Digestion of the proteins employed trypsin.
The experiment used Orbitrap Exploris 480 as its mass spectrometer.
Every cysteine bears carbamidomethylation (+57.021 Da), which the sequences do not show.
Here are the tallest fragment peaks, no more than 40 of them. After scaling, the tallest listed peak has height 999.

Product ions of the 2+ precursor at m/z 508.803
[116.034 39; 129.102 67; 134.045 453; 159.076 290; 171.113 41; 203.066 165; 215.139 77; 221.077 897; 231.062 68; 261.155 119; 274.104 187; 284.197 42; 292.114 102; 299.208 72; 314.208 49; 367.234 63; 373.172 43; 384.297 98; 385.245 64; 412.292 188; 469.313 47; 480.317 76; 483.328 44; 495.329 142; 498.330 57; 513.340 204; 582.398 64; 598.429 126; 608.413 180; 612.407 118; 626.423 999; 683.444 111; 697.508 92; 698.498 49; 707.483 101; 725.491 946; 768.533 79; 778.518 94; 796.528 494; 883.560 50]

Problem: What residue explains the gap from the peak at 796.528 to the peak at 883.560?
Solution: Peak-to-peak difference 87.032; matches serine (S), residue mass 87.032.

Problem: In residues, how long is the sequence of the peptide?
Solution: Residues: 10.

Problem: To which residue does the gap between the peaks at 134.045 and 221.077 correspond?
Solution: A residue mass of 87.032, that of serine (S), matches the observed gap of 87.032.

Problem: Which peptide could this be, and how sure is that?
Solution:
1. KGLITLVASD (secure, 99%)

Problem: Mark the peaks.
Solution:
- 116.034: y1-H2O
- 134.045: y1
- 159.076: int. AS
- 171.113: int. GL
- 203.066: y2-H2O
- 215.139: int. IT
- 221.077: y2
- 274.104: y3-H2O
- 284.197: int. GLI
- 292.114: y3
- 299.208: b3
- 314.208: int. TLV
- 373.172: y4-H2O
- 384.297: a4
- 385.245: int. GLIT
- 412.292: b4
- 495.329: b5-H2O
- 513.340: b5
- 598.429: a6
- 608.413: b6-H2O
- 626.423: b6
- 707.483: b7-H2O
- 725.491: b7
- 768.533: a8
- 778.518: b8-H2O
- 796.528: b8
- 883.560: b9

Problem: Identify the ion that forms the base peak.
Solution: Ion: b6. m/z: 626.423. Corresponds to the first 6 residues (KGLITL), charge 1+.